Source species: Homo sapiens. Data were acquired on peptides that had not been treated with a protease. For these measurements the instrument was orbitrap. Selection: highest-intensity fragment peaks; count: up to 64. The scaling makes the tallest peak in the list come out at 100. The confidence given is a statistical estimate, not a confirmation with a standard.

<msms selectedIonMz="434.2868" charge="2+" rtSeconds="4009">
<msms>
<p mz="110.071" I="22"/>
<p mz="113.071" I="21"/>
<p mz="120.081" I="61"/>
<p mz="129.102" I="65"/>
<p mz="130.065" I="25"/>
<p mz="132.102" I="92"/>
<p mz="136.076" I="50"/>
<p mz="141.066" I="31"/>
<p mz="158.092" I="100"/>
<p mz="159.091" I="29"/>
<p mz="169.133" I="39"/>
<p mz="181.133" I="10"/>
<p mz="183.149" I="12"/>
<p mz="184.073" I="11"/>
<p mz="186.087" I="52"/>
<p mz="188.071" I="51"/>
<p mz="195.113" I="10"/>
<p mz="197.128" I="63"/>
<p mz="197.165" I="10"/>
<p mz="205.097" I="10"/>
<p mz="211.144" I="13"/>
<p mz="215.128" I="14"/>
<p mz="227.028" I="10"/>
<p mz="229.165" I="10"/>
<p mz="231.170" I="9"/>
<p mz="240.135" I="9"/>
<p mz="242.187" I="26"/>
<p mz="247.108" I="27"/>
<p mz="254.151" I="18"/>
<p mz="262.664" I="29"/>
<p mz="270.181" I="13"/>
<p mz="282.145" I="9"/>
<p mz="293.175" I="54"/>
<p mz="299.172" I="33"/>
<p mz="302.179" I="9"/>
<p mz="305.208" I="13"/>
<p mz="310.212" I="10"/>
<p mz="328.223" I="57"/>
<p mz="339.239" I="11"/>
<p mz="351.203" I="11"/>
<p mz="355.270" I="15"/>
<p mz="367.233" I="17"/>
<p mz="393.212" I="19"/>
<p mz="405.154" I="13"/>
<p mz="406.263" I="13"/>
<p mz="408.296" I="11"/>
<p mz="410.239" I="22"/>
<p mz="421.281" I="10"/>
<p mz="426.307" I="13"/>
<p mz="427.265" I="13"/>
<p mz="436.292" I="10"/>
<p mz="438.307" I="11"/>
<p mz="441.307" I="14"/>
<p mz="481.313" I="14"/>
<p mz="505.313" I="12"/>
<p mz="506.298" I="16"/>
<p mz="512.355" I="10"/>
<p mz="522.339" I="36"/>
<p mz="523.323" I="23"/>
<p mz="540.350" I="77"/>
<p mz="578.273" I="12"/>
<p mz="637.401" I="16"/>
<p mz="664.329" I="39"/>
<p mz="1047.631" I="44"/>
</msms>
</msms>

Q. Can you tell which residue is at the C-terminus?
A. Leucine or isoleucine, written L/I.

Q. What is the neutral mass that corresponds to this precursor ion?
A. Taking the proton mass 1.00728 off the m/z and then multiplying by 2 gives 866.559 Da.

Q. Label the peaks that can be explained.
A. {"y1": 132.102, "a2": 158.092, "b2": 186.087, "y2": 231.170, "b3-NH3": 282.145, "b3": 299.172, "y3-H2O": 310.212, "y3": 328.223, "int. KLP": 339.239, "int. LKL": 355.270, "b4-NH3": 410.239, "int. ALKL": 426.307, "b4": 427.265, "int. KLPV": 438.307, "y4": 441.307, "a5": 512.355, "b5-H2O": 522.339, "b5-NH3": 523.323, "b5": 540.350, "b6": 637.401}

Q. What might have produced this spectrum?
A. NALKLPVL
Conf.: very high

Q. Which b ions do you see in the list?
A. b2, b3, b4, b5 and b6.

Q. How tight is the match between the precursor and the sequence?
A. Compared with the calculated m/z (434.2867), the error amounts to +0.1 ppm.